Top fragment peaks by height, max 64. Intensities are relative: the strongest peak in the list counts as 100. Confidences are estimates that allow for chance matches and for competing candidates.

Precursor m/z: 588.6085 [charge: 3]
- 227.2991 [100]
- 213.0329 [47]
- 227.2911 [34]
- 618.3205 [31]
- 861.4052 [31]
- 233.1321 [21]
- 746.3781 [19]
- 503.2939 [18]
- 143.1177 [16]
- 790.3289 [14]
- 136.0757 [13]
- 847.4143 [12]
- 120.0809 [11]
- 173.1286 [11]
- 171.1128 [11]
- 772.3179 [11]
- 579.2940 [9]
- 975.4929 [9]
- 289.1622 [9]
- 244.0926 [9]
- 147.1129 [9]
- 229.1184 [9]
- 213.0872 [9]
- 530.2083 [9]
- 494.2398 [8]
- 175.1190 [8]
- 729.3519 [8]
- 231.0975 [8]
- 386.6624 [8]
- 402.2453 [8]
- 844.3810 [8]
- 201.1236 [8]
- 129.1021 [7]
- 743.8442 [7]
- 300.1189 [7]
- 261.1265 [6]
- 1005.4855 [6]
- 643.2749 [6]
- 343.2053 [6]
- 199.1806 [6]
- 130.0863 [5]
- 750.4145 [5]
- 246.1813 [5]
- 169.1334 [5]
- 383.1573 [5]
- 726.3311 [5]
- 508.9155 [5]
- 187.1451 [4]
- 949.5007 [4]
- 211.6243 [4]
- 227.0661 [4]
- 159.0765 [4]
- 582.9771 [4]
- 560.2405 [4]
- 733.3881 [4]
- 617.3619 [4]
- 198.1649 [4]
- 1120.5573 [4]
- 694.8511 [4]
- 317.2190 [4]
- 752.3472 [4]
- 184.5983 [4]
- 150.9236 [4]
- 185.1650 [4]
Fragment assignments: 175.1190 -> y1 +R, 289.1622 -> y2 +N, 402.2453 -> y3 +I, 503.2939 -> y4 +T, 618.3205 -> y5 +D, 746.3781 -> y6 +Q, 861.4052 -> y7 +D, 752.3472 -> y13++, 261.1265 -> b2 +M[Oxidation]L, 560.2405 -> b5 +PDS, 790.3289 -> b7 +TE, 729.3519 -> y6-NH3, 844.3810 -> y7-NH3, 643.2749 -> b6-H2O, 726.3311 -> b7-CH4SO, 772.3179 -> b7-H2O, 233.1321 -> a2, 300.1189 -> int PDS, 530.2083 -> int PDSTE
Candidate sequences:
* M[Oxidation]LPDSTEIDQDTINR: 99%
Modified residues: oxidation on M1
Theoretical neutral mass: 1762.8043 Da
Error: -0.4 ppm
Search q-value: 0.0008
From protein: Collagen alpha-2(VI) chain (COL6A2, P12110)
Location: 219-233
Organism: Homo sapiens

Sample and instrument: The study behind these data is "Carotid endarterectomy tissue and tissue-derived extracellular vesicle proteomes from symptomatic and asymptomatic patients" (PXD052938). The biological source of the sample is Homo sapiens. The protein sample was treated with trypsin for digestion. MS/MS on Orbitrap Exploris 480, fragmentation by HCD.